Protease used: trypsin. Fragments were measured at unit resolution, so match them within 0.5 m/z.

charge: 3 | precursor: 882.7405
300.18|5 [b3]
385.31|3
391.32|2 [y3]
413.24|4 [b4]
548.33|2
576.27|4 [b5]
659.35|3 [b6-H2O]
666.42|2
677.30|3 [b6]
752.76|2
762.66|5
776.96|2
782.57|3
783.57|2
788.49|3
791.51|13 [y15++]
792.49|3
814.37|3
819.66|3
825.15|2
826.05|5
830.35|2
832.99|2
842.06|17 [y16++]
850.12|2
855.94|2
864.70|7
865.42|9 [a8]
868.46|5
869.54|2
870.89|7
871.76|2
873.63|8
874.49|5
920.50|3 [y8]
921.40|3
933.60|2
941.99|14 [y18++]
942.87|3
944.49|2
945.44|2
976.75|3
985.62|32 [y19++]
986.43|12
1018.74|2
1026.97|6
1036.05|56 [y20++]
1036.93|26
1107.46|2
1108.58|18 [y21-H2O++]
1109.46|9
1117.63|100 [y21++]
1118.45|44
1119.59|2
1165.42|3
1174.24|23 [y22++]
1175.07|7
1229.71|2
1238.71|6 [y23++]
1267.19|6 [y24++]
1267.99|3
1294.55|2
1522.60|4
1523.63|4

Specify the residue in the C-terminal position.
Lysine [K].

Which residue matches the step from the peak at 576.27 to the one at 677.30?
Delta = 101.03; match: threonine (T) (residue mass 101.05).

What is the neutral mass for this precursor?
It is 2645.200 Da, since (m/z − 1.00728) × 3 gives that value.

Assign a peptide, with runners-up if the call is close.
LGEIYTSEATGSDETGDGSQEKPFK, probability 0.99